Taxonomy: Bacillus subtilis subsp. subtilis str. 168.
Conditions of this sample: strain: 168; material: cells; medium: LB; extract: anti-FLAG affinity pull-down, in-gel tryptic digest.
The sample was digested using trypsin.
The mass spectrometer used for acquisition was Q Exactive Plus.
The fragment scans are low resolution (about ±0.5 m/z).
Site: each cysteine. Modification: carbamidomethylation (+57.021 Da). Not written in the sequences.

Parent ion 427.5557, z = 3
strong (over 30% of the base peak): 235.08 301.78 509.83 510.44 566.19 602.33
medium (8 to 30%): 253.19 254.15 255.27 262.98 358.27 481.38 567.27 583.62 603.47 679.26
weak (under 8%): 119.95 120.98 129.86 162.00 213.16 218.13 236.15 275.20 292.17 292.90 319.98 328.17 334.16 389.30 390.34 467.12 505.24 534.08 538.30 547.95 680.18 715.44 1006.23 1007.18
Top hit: N(+0.98)FGFVIPDDKK (secure, 98%)
PTMs: deamidation on N1
Theoretical neutral mass: 1279.6449 Da
Mass error: +0.3 ppm
Backbone bonds with an ion: 8 of 10
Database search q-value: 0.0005
Protein match: Ribonuclease R (rnr, O32231)
Protein's organism: Bacillus subtilis
Neutral mass: 1279.645 Da
Stretches of unproven order: none
Peak identities: 119.95: immonium F, 235.08: a2, 253.19: y4 2+, 262.98: b2, 275.20: y2, 292.17: a3, 301.78: y5 2+, 319.98: b3, 358.27: y6 2+, 467.12: b4, 481.38: y8 2+, 505.24: y4, 509.83: y9 2+, 566.19: b5, 567.27: b5 isotope, 583.62: y10 2+, 602.33: y5, 603.47: y5 isotope, 679.26: b6, 680.18: b6 isotope, 715.44: y6